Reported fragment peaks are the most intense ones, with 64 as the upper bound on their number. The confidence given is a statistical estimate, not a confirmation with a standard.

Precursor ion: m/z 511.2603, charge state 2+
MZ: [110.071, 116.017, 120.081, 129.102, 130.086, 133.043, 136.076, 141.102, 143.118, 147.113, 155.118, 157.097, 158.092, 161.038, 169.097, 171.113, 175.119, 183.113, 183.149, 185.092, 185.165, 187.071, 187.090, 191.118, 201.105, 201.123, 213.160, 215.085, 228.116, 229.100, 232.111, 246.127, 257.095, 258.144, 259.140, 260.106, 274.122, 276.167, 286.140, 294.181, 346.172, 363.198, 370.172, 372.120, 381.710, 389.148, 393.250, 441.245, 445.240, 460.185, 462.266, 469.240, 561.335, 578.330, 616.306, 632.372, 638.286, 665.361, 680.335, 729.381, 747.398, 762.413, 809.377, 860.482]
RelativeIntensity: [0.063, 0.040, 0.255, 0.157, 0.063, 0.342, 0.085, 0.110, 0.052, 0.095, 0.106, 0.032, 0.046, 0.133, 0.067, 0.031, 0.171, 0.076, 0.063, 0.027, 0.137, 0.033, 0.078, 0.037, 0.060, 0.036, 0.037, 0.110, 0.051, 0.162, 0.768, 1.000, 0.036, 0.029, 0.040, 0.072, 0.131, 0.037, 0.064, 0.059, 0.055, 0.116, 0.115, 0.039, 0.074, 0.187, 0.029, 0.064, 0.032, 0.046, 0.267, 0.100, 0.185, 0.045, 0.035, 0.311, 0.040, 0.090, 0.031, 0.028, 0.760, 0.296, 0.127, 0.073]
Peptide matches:
* C[Carbamidomethyl]VPSGGAVFK	probable
Monoisotopic mass: 1020.5063 Da | Precursor mass error: -0.2 ppm | Share of listed intensity explained: 31% | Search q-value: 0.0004 | Observed mass: 1020.506 Da
Fragment matches:
* 232.11 = a2
* 133.04 = a1
* 762.41 = y8
* 120.08 = imm. F
* 129.10 = y1-H2O
* 370.17 = PSGGA internal
* 469.24 = PSGGAV internal
* 147.11 = y1
* 665.36 = y7
* 381.71 = y8(2+)
* 260.11 = b2
* 130.09 = y1-NH3
* 294.18 = y2
* 578.33 = y6
* 393.25 = y3
Likely co-fragmented peptide: C[Carbamidomethyl]LDAVVSTR [z=2] - y1 175.12, b2 274.12, y2 276.17, y3 363.20, b3 389.15, b4 460.19, y4 462.27, y5 561.34, y6 632.37, y7 747.40, y8 860.48

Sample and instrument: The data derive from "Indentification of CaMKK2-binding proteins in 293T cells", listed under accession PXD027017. The sample was obtained from Homo sapiens. Sample conditions: strain: HEK293T; material: cells; genotype: overexpression of Flag-CaMKK2; treatment: pull-down with bait Flag-CaMKK2; extract: anti-Flag immunoprecipitate. Digestion of the proteins employed trypsin. Acquisition details: instrument Q Exactive, fragmentation HCD.